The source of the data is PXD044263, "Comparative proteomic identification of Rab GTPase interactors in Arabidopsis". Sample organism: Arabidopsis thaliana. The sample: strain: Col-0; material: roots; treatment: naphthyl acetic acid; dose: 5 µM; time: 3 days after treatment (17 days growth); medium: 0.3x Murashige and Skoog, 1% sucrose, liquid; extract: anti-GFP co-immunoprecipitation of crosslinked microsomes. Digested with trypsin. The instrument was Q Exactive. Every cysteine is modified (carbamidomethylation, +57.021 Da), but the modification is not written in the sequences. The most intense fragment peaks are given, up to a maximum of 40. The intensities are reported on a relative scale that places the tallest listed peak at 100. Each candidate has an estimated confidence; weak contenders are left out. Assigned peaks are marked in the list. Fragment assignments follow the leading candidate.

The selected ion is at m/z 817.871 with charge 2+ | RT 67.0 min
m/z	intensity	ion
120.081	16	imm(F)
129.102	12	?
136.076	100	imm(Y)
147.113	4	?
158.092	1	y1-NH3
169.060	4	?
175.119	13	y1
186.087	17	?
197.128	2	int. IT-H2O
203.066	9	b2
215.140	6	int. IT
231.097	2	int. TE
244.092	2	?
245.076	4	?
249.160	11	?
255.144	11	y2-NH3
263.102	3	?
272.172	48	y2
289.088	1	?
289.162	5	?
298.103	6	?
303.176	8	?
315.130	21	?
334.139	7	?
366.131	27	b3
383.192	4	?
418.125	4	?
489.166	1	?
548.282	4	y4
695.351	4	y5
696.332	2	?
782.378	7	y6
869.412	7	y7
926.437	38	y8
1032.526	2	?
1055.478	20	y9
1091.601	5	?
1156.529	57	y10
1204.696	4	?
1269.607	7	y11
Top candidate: SDYITEGSSFFEPR, high
Formula: C73H103N17O26
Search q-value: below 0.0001
Order taken from the database: S1-D2, F11-E12